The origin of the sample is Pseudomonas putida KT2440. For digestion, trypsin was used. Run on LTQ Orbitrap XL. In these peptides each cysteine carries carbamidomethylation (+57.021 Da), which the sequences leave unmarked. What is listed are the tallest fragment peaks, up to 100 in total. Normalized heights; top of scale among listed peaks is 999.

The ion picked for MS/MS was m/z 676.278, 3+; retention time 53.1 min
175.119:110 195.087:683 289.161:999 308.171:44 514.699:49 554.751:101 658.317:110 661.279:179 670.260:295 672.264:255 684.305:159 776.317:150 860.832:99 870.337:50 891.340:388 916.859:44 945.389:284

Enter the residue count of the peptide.
Residue count: 19.

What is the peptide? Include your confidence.
HGLNFDGGSGGHDDQEDNR
ID confidence: confident

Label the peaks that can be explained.
mz,ion
175.119,y1
195.087,b2
289.161,y2
308.171,b3
514.699,y8^2
661.279,y5
672.264,y13^2
684.305,b6
776.317,y6
860.832,b17-H2O^2
891.340,y7
916.859,y17^2
945.389,y18^2

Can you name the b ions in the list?
b2, b3 and b6.

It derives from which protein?
HTH-type transcriptional regulatory protein TyrR (dctD-I, Q88R71), residues 450 to 468.

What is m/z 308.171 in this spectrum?
m/z 308.171 is b3: the first 3 residues (HGL), charge 1+.

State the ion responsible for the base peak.
The signal at m/z 289.161 is annotated y2: the last 2 residues (NR), charge 1+.